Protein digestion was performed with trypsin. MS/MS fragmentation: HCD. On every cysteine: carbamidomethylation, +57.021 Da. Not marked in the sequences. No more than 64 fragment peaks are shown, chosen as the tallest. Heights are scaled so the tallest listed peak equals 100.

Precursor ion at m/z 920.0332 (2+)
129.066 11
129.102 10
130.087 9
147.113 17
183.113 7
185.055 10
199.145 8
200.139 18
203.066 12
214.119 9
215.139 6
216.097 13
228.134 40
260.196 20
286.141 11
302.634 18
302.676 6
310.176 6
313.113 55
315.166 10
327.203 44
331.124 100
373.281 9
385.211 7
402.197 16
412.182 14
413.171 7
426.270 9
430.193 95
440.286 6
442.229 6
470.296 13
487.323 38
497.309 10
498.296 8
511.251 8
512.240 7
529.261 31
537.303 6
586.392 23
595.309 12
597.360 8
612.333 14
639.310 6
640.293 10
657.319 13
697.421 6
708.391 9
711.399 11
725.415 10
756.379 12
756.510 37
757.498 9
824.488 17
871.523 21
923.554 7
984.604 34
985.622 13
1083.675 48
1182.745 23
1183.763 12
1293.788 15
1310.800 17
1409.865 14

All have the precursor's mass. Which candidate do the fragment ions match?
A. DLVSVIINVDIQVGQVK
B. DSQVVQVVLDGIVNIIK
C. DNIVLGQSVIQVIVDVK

B
b and y ions with a match: 1 for A, 16 for B and 3 for C.

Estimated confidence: 99%
Identified fragments:
129.102 y1-H2O
130.087 y1-NH3
147.113 y1
185.055 b2-H2O
199.145 int(VV)
200.139 int(QV-CO)
203.066 b2
214.119 int(VN)
216.097 int(SQ)
228.134 int(QV)
260.196 y2
286.141 int(LDG)
313.113 b3-H2O
315.166 int(SQV)
327.203 int(QVV)
331.124 b3
373.281 y3
402.197 a4
412.182 b4-H2O
426.270 int(VVQV)
430.193 b4
440.286 int(QVVL)
470.296 y4-NH3
487.323 y4
511.251 b5-H2O
512.240 b5-NH3
529.261 b5
586.392 y5
639.310 b6-H2O
640.293 b6-NH3
657.319 b6
871.523 y8
984.604 y9
1083.675 y10
1182.745 y11
1310.800 y12
1409.865 y13